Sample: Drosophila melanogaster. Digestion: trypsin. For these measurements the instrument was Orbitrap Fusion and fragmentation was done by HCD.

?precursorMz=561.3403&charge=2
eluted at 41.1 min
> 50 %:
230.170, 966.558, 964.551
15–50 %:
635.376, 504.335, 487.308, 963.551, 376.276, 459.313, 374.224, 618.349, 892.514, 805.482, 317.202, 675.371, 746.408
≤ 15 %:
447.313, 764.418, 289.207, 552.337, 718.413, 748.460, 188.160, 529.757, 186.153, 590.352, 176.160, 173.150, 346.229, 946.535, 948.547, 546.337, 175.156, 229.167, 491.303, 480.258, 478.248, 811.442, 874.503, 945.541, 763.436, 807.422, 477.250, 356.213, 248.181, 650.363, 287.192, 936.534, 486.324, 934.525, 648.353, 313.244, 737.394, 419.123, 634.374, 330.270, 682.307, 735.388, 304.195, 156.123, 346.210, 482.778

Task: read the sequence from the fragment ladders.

Precursor (2+) at m/z 561.3403: neutral mass 1120.666 Da.

Beginning at water plus a proton (19.018), read the y ions from the C-terminus:
y1 376.276: +357.258 = K(+229.16)
y2 447.313: +71.037 = A
y3 504.335: +57.022 = G
y4 635.376: +131.041 = M
y5 748.460: +113.084 = L/I
y6 805.482: +57.022 = G
How far from the last y ion to MH+? 316.19 = S with the terminal +229.16

From a start of one proton (1.007), the b ions read from the N-terminal end:
b1 317.202: +316.195 = S with the terminal +229.16
b2 374.224: +57.022 = G
b3 487.308: +113.084 = L/I
b4 618.349: +131.041 = M
b5 675.371: +57.022 = G
b6 746.408: +71.037 = A
The whole peptide (MH+ - H2O) lies 357.25 above the last b ion, matching K(+229.16)

The matching peptide is [TMT6plex]-SGIMGAK[TMT6plex]; 1120.668 Da is its calculated mass. The steps do not tell L from I, so the letters chosen there are not shown by the ladders.

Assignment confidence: 99%
Peak assignments:
230.17 intact tag
289.21 a1
317.20 b1
346.23 a2
356.21 b2-H2O
374.22 b2
376.28 y1
447.31 y2
459.31 a3
486.32 y3-H2O
487.31 b3
504.34 y3
552.34 precursor-H2O^2
590.35 a4
618.35 b4
635.38 y4
675.37 b5
718.41 a6
746.41 b6
748.46 y5
805.48 y6